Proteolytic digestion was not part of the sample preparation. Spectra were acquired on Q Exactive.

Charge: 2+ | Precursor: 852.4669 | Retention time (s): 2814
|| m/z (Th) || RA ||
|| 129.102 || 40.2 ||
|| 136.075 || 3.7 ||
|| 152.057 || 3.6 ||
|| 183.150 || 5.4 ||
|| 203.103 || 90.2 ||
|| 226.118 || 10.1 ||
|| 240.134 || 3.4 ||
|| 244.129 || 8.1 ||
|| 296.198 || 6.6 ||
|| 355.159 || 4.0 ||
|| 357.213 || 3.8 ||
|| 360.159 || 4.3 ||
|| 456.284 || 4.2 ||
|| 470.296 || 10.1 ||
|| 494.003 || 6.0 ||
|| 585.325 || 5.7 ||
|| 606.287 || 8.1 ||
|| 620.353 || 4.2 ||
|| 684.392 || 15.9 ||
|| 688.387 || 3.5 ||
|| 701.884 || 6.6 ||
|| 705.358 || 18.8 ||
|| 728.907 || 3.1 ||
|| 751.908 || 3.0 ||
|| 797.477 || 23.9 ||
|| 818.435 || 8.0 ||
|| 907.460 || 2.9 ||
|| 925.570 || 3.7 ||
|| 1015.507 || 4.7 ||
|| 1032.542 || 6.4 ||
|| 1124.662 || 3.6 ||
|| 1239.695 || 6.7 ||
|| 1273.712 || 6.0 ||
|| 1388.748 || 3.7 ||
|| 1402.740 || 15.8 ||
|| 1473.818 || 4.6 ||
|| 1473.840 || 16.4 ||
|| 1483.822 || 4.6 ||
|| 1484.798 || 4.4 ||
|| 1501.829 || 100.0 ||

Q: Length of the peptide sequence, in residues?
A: The peptide is 15 residues long.

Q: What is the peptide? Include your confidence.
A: LDKIDVIKQADYVPS (99%)

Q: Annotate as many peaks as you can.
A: 203.103 y2; 907.460 y8; 357.213 b3; 470.296 b4; 585.325 b5; 684.392 b6; 797.477 b7; 925.570 b8; 1124.662 b10; 1239.695 b11; 620.353 b11++; 701.884 b12++; 1501.829 b13; 1483.822 b13-H2O; 1484.798 b13-NH3; 1473.840 a13; 244.129 internal DK; 456.284 internal KIDV; 136.075 immonium Y